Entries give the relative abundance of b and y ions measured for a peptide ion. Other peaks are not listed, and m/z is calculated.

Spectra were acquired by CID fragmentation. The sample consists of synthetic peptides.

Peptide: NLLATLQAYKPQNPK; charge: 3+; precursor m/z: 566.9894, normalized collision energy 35
228.1343(10) <b2>
244.1656(1) <y2>
292.1635(1) <y5++>
341.2183(12) <b3>
356.2110(1) <y6++>
358.2085(1) <y3>
412.2554(3) <b4>
437.7427(1) <y7++>
473.2613(2) <y8++>
486.2671(1) <y4>
513.3031(2) <b5>
537.2905(4) <y9++>
583.3198(3) <y5>
593.8326(2) <y10++>
626.3872(1) <b6>
644.3564(15) <y11++>
671.3799(2) <b12++>
679.8750(47) <y12++>
711.4148(2) <y6>
728.4014(4) <b13++>
736.4170(100) <y13++>
754.4457(1) <b7>
792.9590(3) <y14++>
825.4828(1) <b8>
874.4781(1) <y7>
945.5153(1) <y8>
988.5462(1) <b9>
1116.6411(1) <b10>
1287.7056(1) <y11>

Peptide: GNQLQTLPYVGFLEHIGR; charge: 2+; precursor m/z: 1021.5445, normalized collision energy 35
300.1302(1) <b3>
345.2245(1) <y3>
413.2143(2) <b4>
482.2834(4) <y4>
514.2878(1) <y9++>
541.2729(1) <b5>
595.8195(1) <y10++>
611.3260(3) <y5>
642.3206(1) <b6>
644.3458(1) <y11++>
700.8879(1) <y12++>
724.4100(3) <y6>
751.4117(1) <y13++>
755.4046(5) <b7>
852.4574(1) <b8>
871.9830(5) <y15++>
905.9780(1) <b16++>
928.4999(20) <y8>
934.4887(1) <b17++>
936.0123(1) <y16++>
993.0338(1) <y17++>
1027.5684(4) <y9>
1114.5891(3) <b10>
1171.6106(1) <b11>
1190.6317(3) <y10>
1287.6844(100) <y11>
1318.6790(1) <b12>
1400.7686(11) <y12>
1431.7631(1) <b13>
1501.8162(11) <y13>
1560.8057(1) <b14>
1629.8748(5) <y14>
1697.8646(2) <b15>
1742.9589(1) <y15>
1810.9486(3) <b16>
1867.9701(1) <b17>
1871.0173(1) <y16>

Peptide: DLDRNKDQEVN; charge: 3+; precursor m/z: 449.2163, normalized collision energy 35
133.0608(41) <y1>
229.1183(21) <b2>
232.1292(9) <y2>
250.6268(1) <b4++>
307.6483(1) <b5++>
344.1452(4) <b3>
361.1718(4) <y3>
371.6957(15) <b6++>
423.7012(2) <y7++>
429.2092(16) <b7++>
489.2303(1) <y4>
493.2385(28) <b8++>
500.2463(3) <b4>
557.7598(100) <b9++>
559.2653(71) <y9++>
604.2573(1) <y5>
614.2892(4) <b5>
732.3522(1) <y6>
742.3842(1) <b6>
857.4112(1) <b7>
985.4697(5) <b8>
1114.5123(1) <b9>

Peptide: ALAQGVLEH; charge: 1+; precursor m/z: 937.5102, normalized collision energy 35
285.1194(8) <y2>
384.2242(11) <b4>
398.2034(61) <y3>
441.2456(11) <b5>
497.2718(25) <y4>
540.3140(37) <b6>
554.2933(58) <y5>
653.3981(44) <b7>
682.3519(20) <y6>
753.3890(100) <y7>
782.4407(93) <b8>
866.4730(6) <y8>